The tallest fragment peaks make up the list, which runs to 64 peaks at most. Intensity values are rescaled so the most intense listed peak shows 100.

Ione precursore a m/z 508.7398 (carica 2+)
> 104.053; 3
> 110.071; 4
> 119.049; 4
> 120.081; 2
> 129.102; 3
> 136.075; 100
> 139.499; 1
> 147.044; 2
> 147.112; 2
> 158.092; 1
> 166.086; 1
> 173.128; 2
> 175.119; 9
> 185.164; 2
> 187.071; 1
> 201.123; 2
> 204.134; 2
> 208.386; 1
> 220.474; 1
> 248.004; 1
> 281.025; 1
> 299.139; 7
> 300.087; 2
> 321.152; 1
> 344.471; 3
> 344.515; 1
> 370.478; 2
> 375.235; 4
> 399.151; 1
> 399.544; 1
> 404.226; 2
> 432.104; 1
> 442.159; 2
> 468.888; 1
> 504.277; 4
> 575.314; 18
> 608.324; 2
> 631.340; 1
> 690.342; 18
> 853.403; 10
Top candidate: YYDAETVR
Conf.: confident, 99%
Other candidates: nothing close
Modifications: none | Precursor mass error: +3.9 ppm | Intensity explained: 78% | Backbone bonds with an ion: 6 of 7 | Source protein: Cysteine--tRNA ligase (cysS, Q8XCT9) | Observed mass: 1015.465 Da | Residues the ladder does not order: T6-V7
Peak labels:
175.119 → y1
375.235 → y3
504.277 → y4
575.314 → y5
690.342 → y6
853.403 → y7
442.159 → b3
158.092 → y1-NH3
299.139 → a2
173.128 → internal TV-CO
187.071 → internal DA
201.123 → internal TV
136.075 → immonium Y

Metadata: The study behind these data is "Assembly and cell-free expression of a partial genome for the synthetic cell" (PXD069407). Sample details: material: cell-free expression reaction (PURE system); time: 16 h at 37 °C; extract: tryptic digest. The sample was digested using trypsin. Acquisition was done on Q Exactive.